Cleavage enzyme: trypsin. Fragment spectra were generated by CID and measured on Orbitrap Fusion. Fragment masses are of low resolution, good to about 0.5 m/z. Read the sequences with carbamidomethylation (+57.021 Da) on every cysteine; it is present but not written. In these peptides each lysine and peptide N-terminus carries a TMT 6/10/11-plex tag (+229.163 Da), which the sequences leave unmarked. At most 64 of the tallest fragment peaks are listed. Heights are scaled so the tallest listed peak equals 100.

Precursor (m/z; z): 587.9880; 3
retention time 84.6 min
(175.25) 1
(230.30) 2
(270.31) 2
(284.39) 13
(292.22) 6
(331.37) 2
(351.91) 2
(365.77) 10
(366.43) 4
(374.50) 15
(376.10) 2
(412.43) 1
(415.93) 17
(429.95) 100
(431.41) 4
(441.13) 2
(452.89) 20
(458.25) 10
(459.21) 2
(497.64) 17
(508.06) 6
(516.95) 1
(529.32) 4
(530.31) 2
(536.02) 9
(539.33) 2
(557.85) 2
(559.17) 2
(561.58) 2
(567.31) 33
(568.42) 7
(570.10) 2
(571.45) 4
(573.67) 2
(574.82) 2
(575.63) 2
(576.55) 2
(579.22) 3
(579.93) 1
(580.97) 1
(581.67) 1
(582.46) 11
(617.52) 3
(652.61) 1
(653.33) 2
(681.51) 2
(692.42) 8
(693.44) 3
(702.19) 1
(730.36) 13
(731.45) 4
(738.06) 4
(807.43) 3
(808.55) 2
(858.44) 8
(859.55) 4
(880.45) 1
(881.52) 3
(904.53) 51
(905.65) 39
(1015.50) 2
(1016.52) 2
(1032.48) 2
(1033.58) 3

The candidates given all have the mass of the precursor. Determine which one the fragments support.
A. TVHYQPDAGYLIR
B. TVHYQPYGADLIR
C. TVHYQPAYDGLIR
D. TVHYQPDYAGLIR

D (TVHYQPDYAGLIR). A count of matched b and y ions gives 18 for A, 15 for B, 18 for C and 21 for D.

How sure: very high
Fragment matches:
m/z 284.39: b3++
m/z 365.77: b4++
m/z 429.95: b5++
m/z 452.89: y8++
m/z 458.25: y4+
m/z 459.21: y4+ iso1
m/z 529.32: y5+
m/z 530.31: y5+ iso1
m/z 536.02: b7++
m/z 567.31: b3+
m/z 568.42: b3+ iso1
m/z 617.52: b8++
m/z 653.33: b9++
m/z 692.42: y6+
m/z 693.44: y6+ iso1
m/z 730.36: b4+
m/z 731.45: b4+ iso1
m/z 738.06: b11++
m/z 807.43: y7+
m/z 808.55: y7+ iso1
m/z 858.44: b5+
m/z 859.55: b5+ iso1
m/z 904.53: y8+
m/z 1032.48: y9+